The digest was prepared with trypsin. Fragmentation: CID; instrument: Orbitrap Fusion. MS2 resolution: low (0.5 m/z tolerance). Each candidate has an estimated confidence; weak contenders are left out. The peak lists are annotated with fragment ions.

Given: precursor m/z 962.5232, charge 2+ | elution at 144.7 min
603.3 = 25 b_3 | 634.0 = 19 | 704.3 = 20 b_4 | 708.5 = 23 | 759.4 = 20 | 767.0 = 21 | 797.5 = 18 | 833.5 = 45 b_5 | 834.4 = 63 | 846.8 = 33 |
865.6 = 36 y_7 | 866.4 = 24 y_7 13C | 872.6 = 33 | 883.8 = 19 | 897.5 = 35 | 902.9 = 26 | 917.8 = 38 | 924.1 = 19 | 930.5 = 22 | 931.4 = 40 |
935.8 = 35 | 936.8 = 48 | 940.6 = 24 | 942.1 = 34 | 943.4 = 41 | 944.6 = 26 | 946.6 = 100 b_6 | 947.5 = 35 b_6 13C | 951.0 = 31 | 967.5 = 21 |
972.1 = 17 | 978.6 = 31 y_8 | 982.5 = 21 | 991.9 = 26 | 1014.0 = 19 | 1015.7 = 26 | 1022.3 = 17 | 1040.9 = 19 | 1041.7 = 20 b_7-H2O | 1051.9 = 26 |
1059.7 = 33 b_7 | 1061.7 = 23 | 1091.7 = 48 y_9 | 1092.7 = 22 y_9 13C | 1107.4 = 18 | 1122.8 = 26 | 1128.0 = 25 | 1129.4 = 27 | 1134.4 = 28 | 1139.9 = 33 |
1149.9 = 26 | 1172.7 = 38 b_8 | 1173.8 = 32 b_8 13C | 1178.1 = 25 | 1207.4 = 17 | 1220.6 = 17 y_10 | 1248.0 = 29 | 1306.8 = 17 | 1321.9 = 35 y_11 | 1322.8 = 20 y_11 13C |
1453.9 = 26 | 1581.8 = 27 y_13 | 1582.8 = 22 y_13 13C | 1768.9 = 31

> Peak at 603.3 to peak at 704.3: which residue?
The separation is 101.0, consistent with threonine (T) at residue mass 101.0.

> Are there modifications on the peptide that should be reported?
Yes, this peptide carries a TMT 6/10/11-plex tag on the N-terminus.

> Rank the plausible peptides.
(+229.16)-LEMTELLLQQFSSR
Est. probability: 99%

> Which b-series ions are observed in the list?
b3, b4, b5, b6, b7 and b8.